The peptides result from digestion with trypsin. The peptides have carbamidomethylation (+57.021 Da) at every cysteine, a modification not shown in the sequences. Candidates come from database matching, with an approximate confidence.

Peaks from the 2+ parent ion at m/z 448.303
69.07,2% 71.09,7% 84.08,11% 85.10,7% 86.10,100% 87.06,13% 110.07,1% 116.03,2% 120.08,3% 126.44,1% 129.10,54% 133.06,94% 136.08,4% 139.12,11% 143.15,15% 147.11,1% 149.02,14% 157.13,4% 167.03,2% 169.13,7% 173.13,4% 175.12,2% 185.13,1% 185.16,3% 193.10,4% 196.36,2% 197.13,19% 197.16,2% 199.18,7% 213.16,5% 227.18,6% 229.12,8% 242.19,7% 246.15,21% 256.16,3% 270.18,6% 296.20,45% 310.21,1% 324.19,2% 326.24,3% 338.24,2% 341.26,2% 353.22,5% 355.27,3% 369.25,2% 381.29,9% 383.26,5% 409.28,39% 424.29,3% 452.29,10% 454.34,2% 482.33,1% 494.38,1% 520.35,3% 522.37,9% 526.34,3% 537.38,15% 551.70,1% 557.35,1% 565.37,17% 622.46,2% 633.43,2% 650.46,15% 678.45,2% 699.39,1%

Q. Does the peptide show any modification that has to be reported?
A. No reportable modification.

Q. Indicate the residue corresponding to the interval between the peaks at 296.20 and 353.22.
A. Spacing 57.02 -> glycine (G), residue mass 57.02.

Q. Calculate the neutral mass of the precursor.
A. Neutral mass: 894.591 Da; formula: (m/z − 1.00728) × 2.

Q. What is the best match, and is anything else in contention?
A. VPVGVIIAK (fairly high)

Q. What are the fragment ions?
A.
m/z 86.10: immonium L/I
m/z 129.10: y1-H2O
m/z 296.20: b3
m/z 197.13: b2
m/z 565.37: b6
m/z 650.46: a7
m/z 537.38: a6
m/z 84.08: immonium K-NH3
m/z 452.29: b5
m/z 169.13: a2
m/z 270.18: int(GVI)
m/z 383.26: int(GVII)
m/z 353.22: b4
m/z 424.29: a5
m/z 256.16: int(VGV)
m/z 326.24: int(VII)
m/z 369.25: int(VGVI)
m/z 678.45: b7
m/z 147.11: y1

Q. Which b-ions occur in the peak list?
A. b2, b3, b4, b5, b6 and b7.

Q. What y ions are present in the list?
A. y1.